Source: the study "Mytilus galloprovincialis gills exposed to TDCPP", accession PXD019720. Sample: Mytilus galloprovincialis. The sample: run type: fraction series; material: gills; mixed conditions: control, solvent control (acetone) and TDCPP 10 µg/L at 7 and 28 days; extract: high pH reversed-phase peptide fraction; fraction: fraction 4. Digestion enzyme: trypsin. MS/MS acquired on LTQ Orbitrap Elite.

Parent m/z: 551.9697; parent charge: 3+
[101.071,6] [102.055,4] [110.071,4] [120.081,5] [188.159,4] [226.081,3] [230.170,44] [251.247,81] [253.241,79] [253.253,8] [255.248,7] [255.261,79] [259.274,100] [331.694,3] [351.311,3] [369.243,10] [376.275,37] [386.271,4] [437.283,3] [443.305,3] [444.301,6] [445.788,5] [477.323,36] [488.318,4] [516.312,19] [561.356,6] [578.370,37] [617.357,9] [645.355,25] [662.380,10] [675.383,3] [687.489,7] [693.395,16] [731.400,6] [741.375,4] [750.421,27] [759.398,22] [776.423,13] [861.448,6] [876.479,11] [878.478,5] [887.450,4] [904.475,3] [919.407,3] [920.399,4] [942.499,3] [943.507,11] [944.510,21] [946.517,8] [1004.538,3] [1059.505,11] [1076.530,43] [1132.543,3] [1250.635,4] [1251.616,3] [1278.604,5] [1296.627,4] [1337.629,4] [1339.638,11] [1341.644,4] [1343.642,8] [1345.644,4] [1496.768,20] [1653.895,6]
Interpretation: [+229.1629]-RFENQGDTTK[+229.1629]
Certainty: 99%
Modifications: a TMT 6/10/11-plex tag on the N-terminus and a TMT 6/10/11-plex tag on K10; Molecular formula: C65[13C]8H118N18[15N]2O23; Theoretical neutral mass: 1652.8888 Da; Precursor mass error: -0.9 ppm; Backbone bonds with an ion: 8 of 9; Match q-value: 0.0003
Matched peaks: {"immonium Q": 101.071, "immonium E": 102.055, "immonium F": 120.081, "intact tag": 230.170, "b3++": 331.694, "y1": 376.275, "b1": 386.271, "y2": 477.323, "b2-NH3": 516.312, "y3": 578.370, "b3-NH3": 645.355, "b3": 662.380, "y4-H2O": 675.383, "y4": 693.395, "y5": 750.421, "b4-NH3": 759.398, "b4": 776.423, "y6-NH3": 861.448, "y6": 878.478, "b5-NH3": 887.450, "b5": 904.475, "b7-NH3": 1059.505, "b7": 1076.530, "parent": 1653.895}